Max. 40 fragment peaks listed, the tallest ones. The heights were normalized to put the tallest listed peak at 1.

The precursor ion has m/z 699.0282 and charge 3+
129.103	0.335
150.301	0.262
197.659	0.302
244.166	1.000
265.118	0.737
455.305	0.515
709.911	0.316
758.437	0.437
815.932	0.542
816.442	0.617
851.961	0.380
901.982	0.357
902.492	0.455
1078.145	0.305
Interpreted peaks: y2 +PK (244.166), y14^2 (758.437), y15^2 +D (815.932), y17^2 +TA (901.982), y1-18 (129.103), a2 (265.118)
Matches: {"EYTADVQNFVDKGLISAPK": 0.60, "anything else": 0.40}
Neutral mass: 2094.063 Da

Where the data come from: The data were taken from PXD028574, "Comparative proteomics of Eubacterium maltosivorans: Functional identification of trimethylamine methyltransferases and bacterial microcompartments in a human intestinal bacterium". Sample origin: Eubacterium maltosivorans. Sample conditions: material: cells; medium: basal medium with 2.5 g/L peptone and 2.5 g/L yeast extract; treatment: carnitine; dose: 20 mM; time: late exponential phase. Peptides were generated by digestion with trypsin. Acquired on Orbitrap Exploris 480 with HCD.